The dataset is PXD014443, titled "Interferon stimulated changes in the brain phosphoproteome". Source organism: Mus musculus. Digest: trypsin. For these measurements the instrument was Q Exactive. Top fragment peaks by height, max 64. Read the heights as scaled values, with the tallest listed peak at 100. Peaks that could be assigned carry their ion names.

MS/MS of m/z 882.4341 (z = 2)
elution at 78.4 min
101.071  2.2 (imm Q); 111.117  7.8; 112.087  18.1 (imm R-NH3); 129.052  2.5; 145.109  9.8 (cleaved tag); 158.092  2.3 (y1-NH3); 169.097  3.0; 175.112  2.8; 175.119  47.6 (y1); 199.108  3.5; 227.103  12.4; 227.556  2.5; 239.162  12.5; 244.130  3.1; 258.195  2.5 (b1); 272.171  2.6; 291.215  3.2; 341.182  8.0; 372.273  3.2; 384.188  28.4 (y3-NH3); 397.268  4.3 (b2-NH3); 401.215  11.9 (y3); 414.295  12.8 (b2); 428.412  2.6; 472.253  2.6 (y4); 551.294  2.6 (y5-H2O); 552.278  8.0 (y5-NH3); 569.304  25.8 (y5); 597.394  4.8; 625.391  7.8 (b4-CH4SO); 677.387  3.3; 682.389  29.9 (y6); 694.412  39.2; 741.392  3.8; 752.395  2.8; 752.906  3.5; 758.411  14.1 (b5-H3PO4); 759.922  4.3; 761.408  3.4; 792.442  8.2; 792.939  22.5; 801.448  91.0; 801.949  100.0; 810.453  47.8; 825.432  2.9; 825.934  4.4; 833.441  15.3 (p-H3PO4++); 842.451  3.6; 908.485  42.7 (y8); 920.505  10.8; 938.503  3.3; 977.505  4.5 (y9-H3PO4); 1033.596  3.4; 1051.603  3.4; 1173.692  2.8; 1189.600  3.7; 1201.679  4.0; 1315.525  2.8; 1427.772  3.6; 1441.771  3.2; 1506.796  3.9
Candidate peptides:
1. [iTRAQ4plex]-LRM[Oxidation]QS[Phospho]PELPAPER 99%
PTMs: an iTRAQ 4-plex tag on the N-terminus, oxidation on M3 and phosphorylation on S5 | Formula: C69[13C]3H123N21[15N]O25PS | Precursor mass error: -1.3 ppm | Share of listed intensity explained: 39% | Cleavages seen: 8 of 12 | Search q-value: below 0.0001 | Source protein: Protein scribble homolog (Scrib, Q80U72) | Residues: 1481-1493 | Neutral mass: 1762.854 Da